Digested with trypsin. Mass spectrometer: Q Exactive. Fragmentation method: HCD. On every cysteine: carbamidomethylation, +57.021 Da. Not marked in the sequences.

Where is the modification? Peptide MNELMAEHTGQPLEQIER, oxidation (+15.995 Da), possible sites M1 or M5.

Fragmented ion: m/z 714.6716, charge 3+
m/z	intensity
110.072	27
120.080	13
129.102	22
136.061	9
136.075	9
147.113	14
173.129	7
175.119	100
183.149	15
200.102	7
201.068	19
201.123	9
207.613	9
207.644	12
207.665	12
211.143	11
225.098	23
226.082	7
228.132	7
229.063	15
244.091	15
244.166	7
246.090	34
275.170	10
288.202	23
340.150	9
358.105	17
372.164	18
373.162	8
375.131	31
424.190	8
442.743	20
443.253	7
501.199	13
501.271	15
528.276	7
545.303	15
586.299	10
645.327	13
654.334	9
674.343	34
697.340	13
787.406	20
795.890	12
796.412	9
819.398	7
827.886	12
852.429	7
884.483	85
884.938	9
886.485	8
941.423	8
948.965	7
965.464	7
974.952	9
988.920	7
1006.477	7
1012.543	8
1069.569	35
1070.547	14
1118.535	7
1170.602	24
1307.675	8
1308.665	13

The site is M5, and the peptide is written MNELM[+15.9949]AEHTGQPLEQIER. Localization to M5 is in line with b2+ at 246.090, b3+ at 375.131 and y14++ at 827.886; localization to M1 is not.

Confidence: firm, 99%
Peak identities: 110.072 Imm-H, 175.119 y1+, 183.149 internal PL-CO, 211.143 internal PL, 226.082 internal NE-H2O, 229.063 b2-NH3+, 244.091 internal NE, 246.090 b2+, 358.105 b3-NH3+, 375.131 b3+, 424.190 internal HTGQ, 442.743 y7++, 528.276 y4-NH3+, 545.303 y4+, 645.327 y11-H2O++, 654.334 y11++, 674.343 y5+, 795.890 y14-CH4SO++, 819.398 y14-NH3++, 827.886 y14++, 884.483 y7+, 948.965 y16++, 1012.543 y8+, 1069.569 y9+, 1170.602 y10+, 1307.675 y11+